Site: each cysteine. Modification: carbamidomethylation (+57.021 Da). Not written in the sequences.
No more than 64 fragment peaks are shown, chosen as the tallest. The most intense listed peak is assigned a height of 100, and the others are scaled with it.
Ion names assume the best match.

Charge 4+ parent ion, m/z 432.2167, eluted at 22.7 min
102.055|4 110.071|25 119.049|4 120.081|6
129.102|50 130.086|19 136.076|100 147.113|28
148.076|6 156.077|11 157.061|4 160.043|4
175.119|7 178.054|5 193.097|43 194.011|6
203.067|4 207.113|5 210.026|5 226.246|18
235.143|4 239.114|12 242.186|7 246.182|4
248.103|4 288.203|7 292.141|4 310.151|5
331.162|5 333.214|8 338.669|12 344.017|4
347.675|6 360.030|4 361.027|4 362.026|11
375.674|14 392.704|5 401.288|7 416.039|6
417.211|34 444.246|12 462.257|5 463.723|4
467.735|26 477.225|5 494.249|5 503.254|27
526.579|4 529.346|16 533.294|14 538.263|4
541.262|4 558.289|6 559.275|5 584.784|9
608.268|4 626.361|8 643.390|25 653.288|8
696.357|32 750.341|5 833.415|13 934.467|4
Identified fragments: 136.076 imm(Y), 129.102 y1-H2O, 417.211 y7 2+, 696.357 y6, 147.113 y1, 503.254 y9 2+, 467.735 y8 2+, 110.071 imm(H), 130.086 y1-NH3, 533.294 y5, 833.415 y7, 239.114 internal-TH, 444.246 y4-H2O, 584.784 y10 2+, 333.214 y3, 242.186 b2, 558.289 b5, 462.257 y4, 310.151 internal-ATH, 494.249 y9-H2O 2+, 246.182 y2, 541.262 b5-NH3, 934.467 y8, 292.141 internal-ATH-H2O, 538.263 y14 3+, 102.055 imm(E)
Top hit: LKSNN(+0.98)YATHYAESVK
Conf.: leaning
Alternatives: LKSN(+0.98)NYATHYAESVK - doubtful
These differ only in where the modification sits.

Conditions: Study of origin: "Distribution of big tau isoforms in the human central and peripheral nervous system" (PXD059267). Sample species: Homo sapiens. The sample: material: spinal cord. Protease for the digest: trypsin. Fragmentation by HCD; spectra measured on Orbitrap Exploris 480.